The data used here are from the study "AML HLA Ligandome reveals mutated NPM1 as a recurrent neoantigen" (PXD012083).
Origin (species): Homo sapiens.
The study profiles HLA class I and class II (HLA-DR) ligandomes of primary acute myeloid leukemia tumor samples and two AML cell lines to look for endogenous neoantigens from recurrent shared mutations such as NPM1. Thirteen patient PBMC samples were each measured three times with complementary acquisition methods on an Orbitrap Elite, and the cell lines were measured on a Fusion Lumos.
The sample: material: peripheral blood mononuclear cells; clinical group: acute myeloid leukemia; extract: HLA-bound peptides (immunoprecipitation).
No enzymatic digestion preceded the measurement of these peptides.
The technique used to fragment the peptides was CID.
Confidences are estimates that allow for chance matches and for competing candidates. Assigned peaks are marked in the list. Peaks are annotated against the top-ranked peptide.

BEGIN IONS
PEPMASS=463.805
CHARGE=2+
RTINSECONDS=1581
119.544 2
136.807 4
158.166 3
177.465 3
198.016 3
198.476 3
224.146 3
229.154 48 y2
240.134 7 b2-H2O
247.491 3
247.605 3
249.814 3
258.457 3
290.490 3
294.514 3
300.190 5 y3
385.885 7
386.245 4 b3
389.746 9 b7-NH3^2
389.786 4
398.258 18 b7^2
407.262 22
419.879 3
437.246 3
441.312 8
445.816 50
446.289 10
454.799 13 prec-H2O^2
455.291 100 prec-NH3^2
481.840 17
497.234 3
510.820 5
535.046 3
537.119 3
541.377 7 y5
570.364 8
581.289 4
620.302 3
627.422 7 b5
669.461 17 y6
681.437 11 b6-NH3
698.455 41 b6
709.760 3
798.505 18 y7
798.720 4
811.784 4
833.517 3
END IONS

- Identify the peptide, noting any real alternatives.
  1. KEKKLAPI (prob. 0.99)

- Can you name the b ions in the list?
  b3, b5, b6 and b7.

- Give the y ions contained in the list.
  y2, y3, y5, y6 and y7.